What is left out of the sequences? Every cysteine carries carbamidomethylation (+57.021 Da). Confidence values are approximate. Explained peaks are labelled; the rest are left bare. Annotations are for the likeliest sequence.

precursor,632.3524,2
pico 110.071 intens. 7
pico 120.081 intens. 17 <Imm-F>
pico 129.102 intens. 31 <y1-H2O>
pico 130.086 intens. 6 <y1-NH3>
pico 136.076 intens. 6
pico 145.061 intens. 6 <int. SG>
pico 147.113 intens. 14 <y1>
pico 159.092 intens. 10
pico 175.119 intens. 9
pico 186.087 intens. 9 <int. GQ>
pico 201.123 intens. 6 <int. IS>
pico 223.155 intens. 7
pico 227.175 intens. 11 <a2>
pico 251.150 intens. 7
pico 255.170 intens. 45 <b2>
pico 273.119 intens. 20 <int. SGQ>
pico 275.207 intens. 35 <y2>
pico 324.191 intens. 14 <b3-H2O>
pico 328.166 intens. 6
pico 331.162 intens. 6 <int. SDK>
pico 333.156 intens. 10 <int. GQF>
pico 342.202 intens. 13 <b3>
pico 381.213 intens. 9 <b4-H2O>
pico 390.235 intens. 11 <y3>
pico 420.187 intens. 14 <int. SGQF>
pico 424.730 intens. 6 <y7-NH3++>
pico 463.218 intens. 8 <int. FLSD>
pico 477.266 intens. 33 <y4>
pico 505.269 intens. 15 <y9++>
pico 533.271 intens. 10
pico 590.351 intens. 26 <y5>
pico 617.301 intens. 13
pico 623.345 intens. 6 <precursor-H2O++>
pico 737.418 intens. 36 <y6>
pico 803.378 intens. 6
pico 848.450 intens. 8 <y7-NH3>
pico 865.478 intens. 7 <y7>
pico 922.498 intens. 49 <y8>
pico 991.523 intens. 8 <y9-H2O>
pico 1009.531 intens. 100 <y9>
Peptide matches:
- (+42.01)-VISGQFLSDKK | secure, 99%
Mods: acetylation on the N-terminus
Calculated mass: 1262.6871 Da
Precursor error: +2.5 ppm
Share of listed intensity explained: 88%
Bonds covered: 9 of 10
Source protein: 1-phosphatidylinositol 4,5-bisphosphate phosphodiesterase beta-4 (PLCB4, Q15147)
Taxon: Homo sapiens
Neutral mass: 1262.690 Da
Order taken from the database: V1-I2

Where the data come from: The origin of the sample is Homo sapiens. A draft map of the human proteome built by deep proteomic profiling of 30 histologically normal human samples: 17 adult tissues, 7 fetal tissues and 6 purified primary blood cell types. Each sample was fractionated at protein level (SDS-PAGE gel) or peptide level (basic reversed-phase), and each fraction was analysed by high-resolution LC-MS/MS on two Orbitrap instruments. Recorded for this sample: clinical group: histologically normal; time: adult; material: frontal cortex; extract: basic reversed-phase peptide fractionation; method: basic reversed-phase fractionation, LTQ Orbitrap Elite; fraction: 04. Fragmentation used: HCD.